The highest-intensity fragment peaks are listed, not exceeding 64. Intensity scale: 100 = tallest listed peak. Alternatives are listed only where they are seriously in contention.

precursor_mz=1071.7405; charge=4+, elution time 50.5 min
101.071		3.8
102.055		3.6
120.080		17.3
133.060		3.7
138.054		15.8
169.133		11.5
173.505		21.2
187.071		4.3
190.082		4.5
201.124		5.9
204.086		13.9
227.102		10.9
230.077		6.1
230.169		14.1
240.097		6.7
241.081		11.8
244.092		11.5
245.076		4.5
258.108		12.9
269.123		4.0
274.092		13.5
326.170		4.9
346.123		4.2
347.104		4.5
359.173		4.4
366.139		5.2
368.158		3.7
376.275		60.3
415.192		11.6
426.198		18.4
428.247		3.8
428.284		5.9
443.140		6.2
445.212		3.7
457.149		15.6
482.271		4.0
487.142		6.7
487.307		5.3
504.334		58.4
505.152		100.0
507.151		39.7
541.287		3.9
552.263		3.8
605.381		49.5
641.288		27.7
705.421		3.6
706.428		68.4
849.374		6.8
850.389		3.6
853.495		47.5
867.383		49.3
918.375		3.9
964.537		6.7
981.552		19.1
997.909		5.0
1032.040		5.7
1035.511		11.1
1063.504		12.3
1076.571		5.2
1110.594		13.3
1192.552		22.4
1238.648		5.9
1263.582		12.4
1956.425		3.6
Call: EREPEPEPVEANSEESDSVFSENTEDLQEQFTTQK(+229.16) (very likely)
Modifications: a TMT 6/10/11-plex tag on K35 | Calculated mass: 4282.9352 Da | Intensity explained: 62% | Bond coverage: 14 of 34 | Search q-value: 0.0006 | From protein: Transport and Golgi organization protein 1 homolog (MIA3, Q5JRA6) | Taxon: Homo sapiens | Observed mass: 4282.933 Da | Order not fixed by the main ion series: E1-E3, P4-E5, P6-E7, P8-V9, N12-L27
Marked peaks: 376.275 [y1] | 504.334 [y2] | 605.381 [y3] | 706.428 [y4] | 853.495 [y5] | 981.552 [y6] | 1110.594 [y7] | 1238.648 [y8] | 415.192 [b3] | 641.288 [b5] | 867.383 [b7] | 1063.504 [b9] | 1192.552 [b10] | 1263.582 [b11] | 487.307 [y2-NH3] | 482.271 [y6-H2O++] | 269.123 [b2-NH3] | 849.374 [b7-H2O] | 997.909 [b18-NH3++] | 102.055 [a1] | 1035.511 [a9] | 227.102 [int(EP)] | 240.097 [int(QE-H2O)] | 244.092 [int(EN)] | 245.076 [int(ED)] | 258.108 [int(QE)] | 326.170 [int(EPV)] | 346.123 [int(SEE)] | 552.263 [int(PEPVE)] | 101.071 [immonium Q] | 120.080 [immonium F] | 230.169 [whole tag]

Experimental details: Origin (species): Homo sapiens. Recorded for this sample: material: pituitary tumour tissue; clinical group: non-functioning pituitary tumour; extract: TiO2 phosphopeptide enrichment; tmt channels: non-invasive/non-recurrent (126), invasive (127, 129), recurrent (130); fraction: bRPLC fraction 11. Digested with trypsin. Fragmentation by HCD; spectra measured on LTQ Orbitrap.